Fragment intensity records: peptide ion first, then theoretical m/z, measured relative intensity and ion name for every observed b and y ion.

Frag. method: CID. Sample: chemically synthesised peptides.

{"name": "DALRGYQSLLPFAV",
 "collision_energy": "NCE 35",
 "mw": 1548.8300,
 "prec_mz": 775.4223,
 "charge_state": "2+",
 "data": [[433.245, 46, "y4+"], [546.329, 13, "y5+"], [559.304, 3, "b10++"], [607.830, 3, "b11++"], [676.341, 2, "b6+"], [681.364, 5, "b12++"], [682.390, 4, "y12++"], [716.883, 44, "b13++"], [746.445, 5, "y7+"], [804.400, 4, "b7+"], [891.432, 1, "b8+"], [1004.516, 17, "b9+"], [1117.600, 100, "b10+"]]}

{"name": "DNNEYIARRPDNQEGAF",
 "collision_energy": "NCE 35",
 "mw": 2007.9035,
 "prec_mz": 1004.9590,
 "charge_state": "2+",
 "data": [[473.163, 1, "b4+"], [566.778, 2, "b9++"], [615.305, 18, "b10++"], [630.808, 1, "y11++"], [665.289, 6, "y6+"], [672.818, 59, "b11++"], [729.840, 4, "b12++"], [768.881, 13, "y13++"], [793.869, 4, "b13++"], [833.403, 2, "y14++"], [858.390, 18, "b14++"], [877.369, 5, "y8+"], [886.901, 3, "b15++"], [890.424, 3, "y15++"], [922.420, 8, "b16++"], [947.446, 100, "y16++"], [976.448, 4, "b8+"], [1033.470, 5, "y9+"], [1132.549, 3, "b9+"], [1229.602, 3, "b10+"], [1344.629, 11, "b11+"]]}

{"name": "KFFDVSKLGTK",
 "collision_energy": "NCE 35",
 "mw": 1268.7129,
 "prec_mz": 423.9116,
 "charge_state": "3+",
 "data": [[147.113, 3, "y1+"], [248.160, 1, "y2+"], [273.684, 2, "y5++"], [305.182, 8, "y3+"], [317.200, 6, "y6++"], [366.734, 100, "y7++"], [418.266, 25, "y4+"], [483.276, 2, "b8++"], [497.782, 29, "y9++"], [538.266, 23, "b4+"], [546.361, 7, "y5+"], [562.311, 11, "b10++"], [571.316, 87, "y10++"], [633.393, 14, "y6+"], [637.334, 4, "b5+"], [724.366, 3, "b6+"], [732.461, 2, "y7+"], [847.488, 6, "y8+"]]}

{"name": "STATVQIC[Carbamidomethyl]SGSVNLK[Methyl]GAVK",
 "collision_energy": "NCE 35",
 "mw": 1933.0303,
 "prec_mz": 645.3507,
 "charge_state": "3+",
 "data": [[189.087, 2, "b2+"], [260.124, 1, "b3+"], [315.221, 1, "y6++"], [361.172, 4, "b4+"], [460.240, 5, "b5+"], [465.293, 2, "y9++"], [493.803, 3, "y10++"], [537.319, 3, "y11++"], [588.299, 5, "b6+"], [617.335, 19, "y12++"], [629.434, 6, "y6+"], [673.877, 35, "y13++"], [701.383, 4, "b7+"], [737.906, 100, "y14++"], [743.477, 2, "y7+"], [787.440, 50, "y15++"], [837.964, 64, "y16++"], [844.935, 1, "b17++"], [861.413, 3, "b8+"], [873.483, 91, "y17++"], [894.470, 4, "b18++"], [929.578, 2, "y9+"], [986.599, 2, "y10+"]]}

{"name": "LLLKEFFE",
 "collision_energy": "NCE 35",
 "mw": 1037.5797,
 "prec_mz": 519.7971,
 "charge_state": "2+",
 "data": [[227.175, 33, "b2+"], [295.129, 14, "y2+"], [340.259, 5, "b3+"], [372.736, 5, "b6++"], [406.713, 8, "y6++"], [442.197, 10, "y3+"], [446.271, 6, "b7++"], [463.255, 13, "y7++"], [468.354, 2, "b4+"], [571.240, 2, "y4+"], [597.397, 2, "b5+"], [699.335, 16, "y5+"], [744.465, 15, "b6+"], [812.419, 100, "y6+"], [891.534, 27, "b7+"], [925.503, 4, "y7+"]]}

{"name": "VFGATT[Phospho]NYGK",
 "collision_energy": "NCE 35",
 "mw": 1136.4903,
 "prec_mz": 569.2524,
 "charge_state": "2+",
 "data": [[204.134, 3, "y2+"], [247.144, 25, "b2+"], [304.166, 12, "b3+"], [367.198, 5, "y3+"], [375.203, 9, "b4+"], [382.155, 1, "y6++"], [446.184, 5, "y8++"], [476.250, 3, "b5+"], [481.241, 6, "y4+"], [519.718, 47, "y9++"], [662.255, 5, "y5+"], [763.302, 17, "y6+"], [771.307, 1, "b7+"], [834.339, 6, "y7+"], [891.361, 100, "y8+"], [934.371, 2, "b8+"], [991.392, 3, "b9+"], [1038.429, 2, "y9+"]]}

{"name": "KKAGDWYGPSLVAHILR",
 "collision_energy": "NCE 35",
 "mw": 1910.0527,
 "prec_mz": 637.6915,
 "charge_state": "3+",
 "data": [[201.147, 2, "y3++"], [257.197, 4, "b2+"], [269.677, 8, "y4++"], [288.203, 17, "y2+"], [305.195, 5, "y5++"], [328.234, 3, "b3+"], [343.685, 3, "b6++"], [354.729, 5, "y6++"], [385.256, 8, "b4+"], [401.287, 16, "y3+"], [411.271, 12, "y7++"], [425.216, 7, "b7++"], [453.727, 6, "b8++"], [454.787, 7, "y8++"], [500.283, 17, "b5+"], [502.253, 14, "b9++"], [503.314, 25, "y9++"], [531.825, 28, "y10++"], [538.346, 50, "y4+"], [545.769, 19, "b10++"], [602.311, 43, "b11++"], [609.383, 100, "y5+"], [613.356, 32, "y11++"], [651.846, 14, "b12++"], [686.362, 12, "b6+"], [687.364, 32, "b13++"], [706.396, 39, "y12++"], [708.452, 60, "y6+"], [755.894, 18, "b14++"], [763.909, 17, "y13++"], [792.420, 19, "y14++"], [812.436, 19, "b15++"], [821.536, 22, "y7+"], [827.939, 39, "y15++"], [849.425, 43, "b7+"], [868.978, 19, "b16++"], [891.986, 70, "y16++"], [906.447, 31, "b8+"], [908.568, 15, "y8+"], [1003.500, 3, "b9+"], [1005.620, 12, "y9+"], [1062.642, 15, "y10+"], [1090.532, 2, "b10+"], [1203.616, 2, "b11+"], [1225.705, 1, "y11+"], [1302.684, 1, "b12+"], [1373.721, 1, "b13+"]]}

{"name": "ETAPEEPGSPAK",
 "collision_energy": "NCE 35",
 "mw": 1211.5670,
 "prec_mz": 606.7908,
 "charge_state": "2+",
 "data": [[302.135, 5, "b3+"], [315.203, 21, "y3+"], [402.235, 2, "y4+"], [456.227, 100, "y9++"], [459.256, 2, "y5+"], [491.746, 28, "y10++"], [528.230, 2, "b5+"], [542.269, 2, "y11++"], [556.309, 95, "y6+"], [657.273, 8, "b6+"], [685.352, 11, "y7+"], [814.394, 3, "y8+"], [898.379, 7, "b9+"], [911.447, 43, "y9+"], [982.484, 7, "y10+"], [1066.469, 1, "b11+"]]}

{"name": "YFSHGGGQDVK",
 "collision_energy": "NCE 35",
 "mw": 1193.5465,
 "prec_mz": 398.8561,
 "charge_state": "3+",
 "data": [[147.113, 6, "y1+"], [246.181, 51, "y2+"], [268.119, 2, "b4++"], [311.139, 14, "b2+"], [330.669, 3, "y7++"], [361.208, 2, "y3+"], [417.680, 1, "b8++"], [442.715, 67, "y9++"], [475.194, 100, "b9++"], [489.267, 1, "y4+"], [516.249, 47, "y10++"], [524.728, 1, "b10++"], [535.230, 2, "b4+"], [546.288, 1, "y5+"], [603.310, 1, "y6+"], [660.331, 7, "y7+"]]}

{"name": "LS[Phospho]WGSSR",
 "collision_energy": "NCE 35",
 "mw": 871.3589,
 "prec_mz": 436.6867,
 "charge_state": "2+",
 "data": [[175.119, 6, "y1+"], [262.151, 11, "y2+"], [281.090, 58, "b2+"], [296.646, 23, "y5++"], [349.183, 14, "y3+"], [406.204, 60, "y4+"], [467.169, 4, "b3+"], [524.190, 5, "b4+"], [592.284, 100, "y5+"], [611.223, 13, "b5+"], [698.255, 4, "b6+"], [759.282, 23, "y6+"]]}

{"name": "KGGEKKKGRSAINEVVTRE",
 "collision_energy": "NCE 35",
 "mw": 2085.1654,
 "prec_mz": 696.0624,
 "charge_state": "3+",
 "data": [[372.188, 6, "b4+"], [405.209, 3, "y3+"], [485.301, 6, "b9++"], [500.283, 19, "b5+"], [504.278, 9, "y4+"], [528.817, 6, "b10++"], [559.296, 3, "y10++"], [564.336, 3, "b11++"], [603.346, 28, "y5+"], [620.878, 16, "b12++"], [628.378, 12, "b6+"], [637.347, 8, "y11++"], [665.857, 53, "y12++"], [677.899, 19, "b13++"], [729.905, 66, "y13++"], [732.389, 9, "y6+"], [742.421, 22, "b14++"], [756.473, 3, "b7+"], [791.955, 16, "b15++"], [793.952, 75, "y14++"], [813.494, 3, "b8+"], [841.489, 19, "b16++"], [846.432, 19, "y7+"], [858.000, 61, "y15++"], [892.013, 6, "b17++"], [922.521, 11, "y16++"], [951.032, 22, "y17++"], [959.516, 6, "y8+"], [969.595, 3, "b9+"], [979.543, 100, "y18++"], [1030.553, 3, "y9+"], [1117.585, 8, "y10+"]]}

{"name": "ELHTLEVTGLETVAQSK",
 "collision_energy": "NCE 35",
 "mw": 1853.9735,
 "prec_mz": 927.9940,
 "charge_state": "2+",
 "data": [[362.203, 13, "y3+"], [380.193, 11, "b3+"], [433.241, 26, "y4+"], [481.241, 10, "b4+"], [532.309, 8, "y5+"], [566.814, 3, "y11++"], [594.325, 20, "b5+"], [633.357, 23, "y6+"], [687.877, 3, "y13++"], [723.367, 33, "b6+"], [762.399, 31, "y7+"], [806.931, 84, "y15++"], [822.436, 51, "b7+"], [854.941, 10, "b16++"], [863.473, 13, "y16++"], [875.483, 18, "y8+"], [932.505, 23, "y9+"], [980.505, 10, "b9+"], [1033.552, 100, "y10+"], [1093.589, 23, "b10+"], [1132.621, 69, "y11+"], [1222.631, 18, "b11+"], [1261.663, 92, "y12+"], [1323.679, 7, "b12+"], [1374.747, 41, "y13+"], [1422.747, 18, "b13+"], [1475.795, 46, "y14+"], [1493.785, 15, "b14+"], [1621.843, 10, "b15+"]]}

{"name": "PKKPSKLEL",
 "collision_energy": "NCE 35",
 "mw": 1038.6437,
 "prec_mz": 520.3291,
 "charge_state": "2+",
 "data": [[226.155, 46, "b2+"], [261.145, 3, "y2+"], [333.719, 1, "b6++"], [354.250, 14, "b3+"], [374.229, 2, "y3+"], [390.261, 6, "b7++"], [407.755, 8, "y7++"], [454.782, 100, "b8++"], [471.803, 12, "y8++"], [502.324, 11, "y4+"], [589.356, 3, "y5+"], [666.430, 8, "b6+"], [686.408, 86, "y6+"], [779.514, 11, "b7+"], [814.503, 55, "y7+"], [908.556, 2, "b8+"], [942.598, 2, "y8+"]]}

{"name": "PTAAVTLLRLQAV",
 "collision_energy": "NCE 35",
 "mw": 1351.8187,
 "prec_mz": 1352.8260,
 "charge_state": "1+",
 "data": [[430.266, 2, "y4+"], [440.250, 6, "b5+"], [541.298, 6, "b6+"], [586.367, 8, "y5+"], [654.382, 16, "b7+"], [699.451, 3, "y6+"], [767.466, 15, "b8+"], [812.535, 16, "y7+"], [913.583, 14, "y8+"], [923.567, 81, "b9+"], [1012.651, 14, "y9+"], [1036.651, 24, "b10+"], [1083.688, 19, "y10+"], [1154.726, 18, "y11+"], [1164.710, 34, "b11+"], [1235.747, 100, "b12+"], [1255.773, 5, "y12+"]]}